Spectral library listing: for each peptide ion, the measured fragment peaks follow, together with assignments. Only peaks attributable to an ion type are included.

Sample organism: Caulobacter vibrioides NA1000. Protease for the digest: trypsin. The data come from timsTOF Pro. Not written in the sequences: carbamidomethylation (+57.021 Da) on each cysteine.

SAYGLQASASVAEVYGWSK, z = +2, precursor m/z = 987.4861
234.145	109	y2
361.158	266	b4-H2O
379.161	102	b4
474.232	112	b5-H2O
477.242	204	y4
492.249	171	b5
620.300	223	b6
640.303	230	y5
673.332	178	b7-H2O
691.340	399	b7
778.378	137	b8
831.405	357	b9-H2O
939.463	999	y8
1125.567	200	y10
Estimated probability: 99%